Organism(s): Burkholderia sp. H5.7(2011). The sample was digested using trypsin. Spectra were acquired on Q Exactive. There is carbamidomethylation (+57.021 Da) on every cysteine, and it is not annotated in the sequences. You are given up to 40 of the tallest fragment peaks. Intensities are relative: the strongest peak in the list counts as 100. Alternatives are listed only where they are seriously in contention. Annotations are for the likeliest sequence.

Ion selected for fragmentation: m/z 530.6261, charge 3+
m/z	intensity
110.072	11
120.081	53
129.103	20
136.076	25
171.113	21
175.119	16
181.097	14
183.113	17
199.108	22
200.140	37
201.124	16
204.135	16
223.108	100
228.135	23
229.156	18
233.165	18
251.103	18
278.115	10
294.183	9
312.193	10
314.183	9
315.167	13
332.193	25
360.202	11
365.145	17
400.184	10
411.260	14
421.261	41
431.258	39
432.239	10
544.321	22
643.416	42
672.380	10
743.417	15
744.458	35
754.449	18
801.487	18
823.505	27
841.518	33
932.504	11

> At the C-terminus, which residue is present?
That is lysine (K).

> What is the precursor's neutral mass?
(m/z − 1.00728) × 3 = 1588.856 Da.

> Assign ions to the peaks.
204.14 is y2+ +GK, 332.19 is y3+ +Q, 431.26 is y4+ +V, 643.42 is y6+ +IV, 744.46 is y7+ +T, 841.52 is y8+ +P, 421.26 is y8++, 251.10 is b2+ +SY, 365.15 is b3+ +N, 129.10 is y1-H2O+, 314.18 is y3-H2O+, 315.17 is y3-NH3+, 823.51 is y8-H2O+, 223.11 is a2+, 171.11 is internal PT-CO, 181.10 is internal PT-H2O, 199.11 is internal PT, 200.14 is internal NI-CO, 228.14 is internal NI, 278.12 is internal YN, 294.18 is internal PTI-H2O, 312.19 is internal PTI, 400.18 is internal NIDG, 411.26 is internal VPTI, 136.08 is imm. Y

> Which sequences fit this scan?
{"SYNIDGVPTIVVQGK": "99%"}